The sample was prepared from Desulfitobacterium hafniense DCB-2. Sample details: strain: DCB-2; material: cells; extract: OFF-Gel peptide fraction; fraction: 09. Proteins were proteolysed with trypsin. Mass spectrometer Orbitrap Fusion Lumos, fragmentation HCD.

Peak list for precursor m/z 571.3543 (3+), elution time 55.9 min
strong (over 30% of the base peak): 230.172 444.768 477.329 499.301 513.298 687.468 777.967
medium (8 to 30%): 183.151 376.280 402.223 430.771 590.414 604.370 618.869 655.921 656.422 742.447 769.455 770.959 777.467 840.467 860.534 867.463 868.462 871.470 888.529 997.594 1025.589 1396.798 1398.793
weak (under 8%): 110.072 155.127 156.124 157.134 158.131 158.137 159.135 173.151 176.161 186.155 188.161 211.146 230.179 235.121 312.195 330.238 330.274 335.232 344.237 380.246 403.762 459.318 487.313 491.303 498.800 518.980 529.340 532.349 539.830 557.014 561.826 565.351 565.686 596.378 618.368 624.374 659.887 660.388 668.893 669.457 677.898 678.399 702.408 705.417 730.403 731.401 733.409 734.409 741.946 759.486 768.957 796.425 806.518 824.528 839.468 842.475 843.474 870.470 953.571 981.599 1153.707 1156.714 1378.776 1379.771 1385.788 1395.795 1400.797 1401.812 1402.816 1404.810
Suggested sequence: (tmt)-GDK(tmt)EHPLTK(tmt) - secure, 99%
Modifications: a TMT 6/10/11-plex tag on the N-terminus, a TMT 6/10/11-plex tag on K3 and a TMT 6/10/11-plex tag on K9; Molecular formula: C68[13C]12H133N16[15N]3O21; Calculated mass: 1711.0237 Da; Share of listed intensity explained: 53%; Backbone bonds with an ion: 7 of 8; Observed mass: 1711.041 Da; Order not shown by the fragments: G1-D2
Assigned peaks: 376.28 = y1 +K(tmt) | 477.33 = y2 +T | 590.41 = y3 +L | 687.47 = y4 +P | 344.24 = y4++ | 824.53 = y5 +H | 953.57 = y6 +E | 655.92 = y7++ +K(tmt) | 402.22 = b2 +(tmt)-GD | 759.49 = b3 +K(tmt) | 380.25 = b3++ | 888.53 = b4 +E | 444.77 = b4++ | 1025.59 = b5 +H | 513.30 = b5++ | 561.83 = b6++ +P | 618.37 = b7++ +L | 668.89 = b8++ +T | 459.32 = y2-H2O | 669.46 = y4-H2O | 335.23 = y4-H2O++ | 806.52 = y5-H2O | 403.76 = y5-H2O++ | 659.89 = b8-H2O++ | 860.53 = a4 | 997.59 = a5 | 565.35 = parent-H2O+++ | 183.15 = int. PL-CO | 211.15 = int. PL | 235.12 = int. HP | 312.20 = int. PLT | 487.31 = int. K(tmt)E | 624.37 = int. K(tmt)EH | 110.07 = immonium H | 230.17 = whole tag | 618.87 = b7++ isotope | 656.42 = y7++ isotope | 660.39 = b8-H2O++ isotope